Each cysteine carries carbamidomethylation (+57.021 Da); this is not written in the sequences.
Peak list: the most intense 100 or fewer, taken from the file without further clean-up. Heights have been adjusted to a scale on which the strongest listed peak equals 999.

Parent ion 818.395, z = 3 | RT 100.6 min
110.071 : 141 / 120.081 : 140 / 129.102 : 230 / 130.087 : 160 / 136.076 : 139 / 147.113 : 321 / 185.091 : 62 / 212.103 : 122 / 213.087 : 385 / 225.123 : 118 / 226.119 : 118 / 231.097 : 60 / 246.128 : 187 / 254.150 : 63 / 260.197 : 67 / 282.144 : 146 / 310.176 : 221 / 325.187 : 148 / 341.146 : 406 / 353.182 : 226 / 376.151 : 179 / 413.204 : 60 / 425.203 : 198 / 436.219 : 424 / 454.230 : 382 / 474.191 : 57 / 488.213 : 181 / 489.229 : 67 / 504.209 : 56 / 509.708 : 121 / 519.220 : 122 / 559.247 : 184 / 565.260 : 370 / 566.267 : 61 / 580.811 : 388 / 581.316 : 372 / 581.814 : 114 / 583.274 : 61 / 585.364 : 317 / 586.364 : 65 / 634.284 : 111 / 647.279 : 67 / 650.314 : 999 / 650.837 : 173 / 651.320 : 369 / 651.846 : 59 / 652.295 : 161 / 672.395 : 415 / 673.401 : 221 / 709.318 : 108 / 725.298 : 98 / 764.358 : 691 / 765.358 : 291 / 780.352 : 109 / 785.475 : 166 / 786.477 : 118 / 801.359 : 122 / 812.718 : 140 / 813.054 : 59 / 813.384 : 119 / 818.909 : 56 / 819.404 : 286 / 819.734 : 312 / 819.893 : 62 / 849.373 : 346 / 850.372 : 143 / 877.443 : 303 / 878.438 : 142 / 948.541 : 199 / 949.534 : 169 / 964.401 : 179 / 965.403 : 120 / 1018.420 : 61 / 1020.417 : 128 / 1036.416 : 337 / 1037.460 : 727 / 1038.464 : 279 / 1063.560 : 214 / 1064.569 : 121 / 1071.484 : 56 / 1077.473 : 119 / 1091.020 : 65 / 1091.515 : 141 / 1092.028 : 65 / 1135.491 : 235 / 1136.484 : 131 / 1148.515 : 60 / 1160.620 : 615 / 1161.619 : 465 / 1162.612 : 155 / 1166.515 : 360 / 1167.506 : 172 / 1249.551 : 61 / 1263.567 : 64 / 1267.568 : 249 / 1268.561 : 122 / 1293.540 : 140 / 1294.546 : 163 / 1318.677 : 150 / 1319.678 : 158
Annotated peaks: 147.113 -> y1; 260.197 -> y2; 585.364 -> y5; 672.395 -> y6; 785.475 -> y7; 948.541 -> y8; 1063.560 -> y9; 1160.620 -> y10; 580.811 -> y10^2; 1318.677 -> y12; 1036.416 -> b9; 1135.491 -> b10; 1293.540 -> b12; 647.279 -> b12^2; 129.102 -> y1-H2O; 130.087 -> y1-NH3; 650.837 -> y12-H2O^2; 474.191 -> b8-H2O^2; 1018.420 -> b9-H2O; 509.708 -> b9-H2O^2; 1071.484 -> b10-CH4SO; 559.247 -> b10-H2O^2; 812.718 -> parent-NH3^3; 376.151 -> internal PDY; 413.204 -> internal SPEV; 136.076 -> immonium Y; 581.316 -> y10^2 13C; 581.814 -> y10^2 13C2; 586.364 -> y5 13C; 673.401 -> y6 13C; 786.477 -> y7 13C; 813.054 -> parent-NH3^3 13C; 813.384 -> parent-NH3^3 13C2; 1064.569 -> y9 13C; 1136.484 -> b10 13C; 1161.619 -> y10 13C; 1162.612 -> y10 13C2; 1294.546 -> b12 13C; 1319.678 -> y12 13C
Putative IDs:
1. EGM[+15.9949]VRCDTAVGTPDYISPEVLK	99%
Modified residues: oxidation on M3 | Elemental formula: C104H169N27O37S2 | Monoisotopic mass: 2452.1614 Da | Matched intensity: 38% | Stretches of unproven order: E1-A9, G11-T12, P18-V20

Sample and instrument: Origin (species): Homo sapiens. Sample details: method: Q Exactive, LC-MS/MS. The peptides come from proteins digested with trypsin. Which fragmentation method? HCD.